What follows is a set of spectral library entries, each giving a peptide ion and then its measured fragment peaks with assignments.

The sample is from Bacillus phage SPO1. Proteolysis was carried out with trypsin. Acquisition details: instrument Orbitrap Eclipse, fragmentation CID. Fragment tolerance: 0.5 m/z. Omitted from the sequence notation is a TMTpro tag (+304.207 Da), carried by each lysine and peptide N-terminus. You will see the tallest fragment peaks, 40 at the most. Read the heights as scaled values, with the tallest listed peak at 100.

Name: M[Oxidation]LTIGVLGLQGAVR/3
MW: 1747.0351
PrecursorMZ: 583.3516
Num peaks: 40
187.02 12
274.17 17 y2
345.09 8 y3
402.15 34 y4
418.78 9 b5++
451.22 13
468.09 64 b6++
468.77 17
485.24 10 y10++
518.13 31
519.42 22
524.82 100 b7++
526.29 13
530.11 15 y5
538.53 8
548.11 7 b2-NH3
552.26 23
553.31 71 b8++
555.13 9
561.45 16
562.07 10
564.93 27
565.77 29
574.41 84
609.75 61 b9++
643.14 14 y6
664.16 8
673.88 25 b10++
700.16 66 y7
701.19 11 y7 isotope
702.27 27 b11++
737.90 53 b12++
779.16 8 b4
787.42 38 b13++
813.36 13 y8
818.07 12
935.25 16 b6
936.32 10 b6 isotope
979.23 21
980.31 7
Estimated confidence: almost certain

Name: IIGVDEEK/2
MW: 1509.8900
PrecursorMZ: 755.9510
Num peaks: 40
305.17 9
390.10 28 a1
418.18 76 b1
451.15 30 y1
531.17 41 b2
580.02 14 y2
588.17 13 b3
687.19 20 b4
691.20 5 y3-H2O
709.12 55 y3
710.07 5 y3 isotope
711.81 4
722.97 6
723.60 5
737.33 6
740.29 4
746.89 11 precursor-H2O++
802.14 45 b5
803.01 9 b5 isotope
823.92 26
824.54 6
923.24 9 y5
931.06 10
980.20 56 y6
981.39 13 y6 isotope
1060.29 24 b7
1093.33 100 y7
1094.56 16
1206.27 5
1281.37 10
1282.21 7
1349.43 19
1350.41 44
1351.41 24
1352.34 15
1353.37 33
1354.46 38
1355.42 57
1356.37 43
1357.25 13
Estimated confidence: almost certain

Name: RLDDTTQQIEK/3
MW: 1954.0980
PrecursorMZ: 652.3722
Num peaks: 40
345.13 16 b3++
402.67 32 b4++
451.15 48 y1
546.19 20 a2
552.14 6
554.98 9
562.16 6 y2-H2O
567.35 8
567.98 6
576.23 7 y7++
580.12 46 y2
581.12 9 y2 isotope
617.84 12
621.95 8
631.05 5
631.57 55 b8++
632.15 24
633.98 7 y8++
637.86 10
640.18 12
646.29 9 precursor-H2O+++
674.20 7
679.06 6 b9-H2O++
688.43 44 b9++
693.16 22 y3
723.13 5
743.48 6
744.14 6
752.74 52 b10++
804.13 9 b4
821.21 6 y4
846.25 13
863.17 6
890.55 5
892.10 7
897.76 38
898.62 10
899.96 100
901.24 24
1151.35 9 y7
Estimated confidence: almost certain

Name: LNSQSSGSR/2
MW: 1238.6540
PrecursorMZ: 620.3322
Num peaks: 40
230.13 6
305.21 7
390.23 9 a1
418.06 34 b1
493.06 7 y5
532.16 14 b2
588.31 15
589.99 5
591.28 5 a3
596.27 17
599.09 8
602.35 25
605.18 16
611.43 71 precursor-H2O++
708.12 11 y7
747.17 24 b4
804.72 6
821.83 37
822.82 17
834.29 14 b5
921.13 12
935.33 7
978.17 7 b7
1007.18 5
1008.41 7
1010.23 21
1062.74 5
1065.30 15 b8
1066.20 5 b8 isotope
1066.93 6
1078.05 21
1079.15 88
1080.18 41
1081.13 30
1082.06 59
1083.08 66
1084.11 100
1085.33 90
1108.15 5
1112.04 5
Estimated confidence: almost certain

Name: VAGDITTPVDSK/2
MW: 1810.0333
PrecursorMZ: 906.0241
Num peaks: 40
376.14 7 a1
404.17 22 b1
451.25 14 y1
475.14 14 b2
538.16 66 y2
647.04 68 b4
648.10 6 b4 isotope
653.06 15 y3
760.12 29 b5
817.20 7
849.15 100 y5
850.32 17 y5 isotope
861.23 20 b6
862.17 8 b6 isotope
874.56 6
883.84 11
888.01 18
896.87 9 precursor-H2O++
918.30 7
944.28 27 b7-H2O
950.29 19 y6
962.34 44 b7
1051.30 33 y7
1158.38 11 b9
1164.70 47 y8
1273.47 46 b10
1274.51 15 b10 isotope
1336.39 18 y10
1343.45 6 b11-NH3
1360.48 7 b11
1407.41 27 y11
1408.64 12
1581.59 8
1650.54 26
1651.51 18
1653.51 22
1654.47 22
1655.49 32
1656.55 26
1657.49 6
Estimated confidence: almost certain

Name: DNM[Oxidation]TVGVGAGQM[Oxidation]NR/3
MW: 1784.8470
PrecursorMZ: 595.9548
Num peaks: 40
288.96 6 y2
375.10 14 y7++
382.54 9
424.60 18 y8++
427.05 7
432.27 58
441.22 45
450.88 11
453.10 21 y9++
466.24 27
469.68 28
487.34 19
487.83 8
488.30 6
489.17 6
505.16 12
510.07 7 b7-H2O++
519.07 100 b7++
547.86 50 b8++
552.01 14
563.86 42 y4
577.83 8
583.12 92 b9++
584.03 16
587.15 6
604.10 7 y5-NH3
611.49 18 b10++
620.91 45 y5
621.88 12 y5 isotope
692.18 19 y6
749.05 68 y7 or b12++
750.13 15
763.94 6 b4-H2O
880.99 17 b5
905.05 29 y9
905.84 8
938.11 23 b6
939.20 5 b6 isotope
1036.25 8
1037.27 12 b7
Estimated confidence: almost certain